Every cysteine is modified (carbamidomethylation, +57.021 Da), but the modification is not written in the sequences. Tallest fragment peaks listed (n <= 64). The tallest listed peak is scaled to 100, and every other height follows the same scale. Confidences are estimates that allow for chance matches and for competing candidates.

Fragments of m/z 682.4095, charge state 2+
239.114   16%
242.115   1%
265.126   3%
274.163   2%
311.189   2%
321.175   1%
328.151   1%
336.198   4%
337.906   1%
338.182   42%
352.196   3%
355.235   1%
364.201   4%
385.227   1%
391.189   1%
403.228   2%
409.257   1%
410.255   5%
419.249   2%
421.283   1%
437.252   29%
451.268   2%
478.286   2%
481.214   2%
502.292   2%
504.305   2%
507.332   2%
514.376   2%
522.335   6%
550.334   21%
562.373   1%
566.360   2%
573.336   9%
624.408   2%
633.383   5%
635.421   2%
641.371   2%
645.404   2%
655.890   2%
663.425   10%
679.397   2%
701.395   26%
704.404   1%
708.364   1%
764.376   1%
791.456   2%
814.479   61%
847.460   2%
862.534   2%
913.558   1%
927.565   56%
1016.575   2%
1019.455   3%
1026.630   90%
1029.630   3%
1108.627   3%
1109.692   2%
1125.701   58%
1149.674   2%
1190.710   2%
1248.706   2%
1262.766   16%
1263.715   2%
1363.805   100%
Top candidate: THVVIIQAVLDR (99%)
Theoretical neutral mass: 1362.7983 Da
Precursor error: +4.5 ppm
Cleavages seen: 9 of 11
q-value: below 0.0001
Stretches of unproven order: L10-R12
Peak assignments: 403.228 -> y3+; 502.292 -> y4+; 573.336 -> y5+; 701.395 -> y6+; 814.479 -> y7+; 927.565 -> y8+; 1026.630 -> y9+; 1125.701 -> y10+; 1262.766 -> y11+; 239.114 -> b2+; 338.182 -> b3+; 437.252 -> b4+; 550.334 -> b5+; 663.425 -> b6+; 645.404 -> b6-H2O+; 409.257 -> a4+; 635.421 -> a6+; 1363.805 -> p+; 355.235 -> int IIQ

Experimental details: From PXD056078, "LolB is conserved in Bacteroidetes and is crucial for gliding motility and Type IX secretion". Source organism: Flavobacterium johnsoniae. Protease used: trypsin. Data were collected on timsTOF Pro.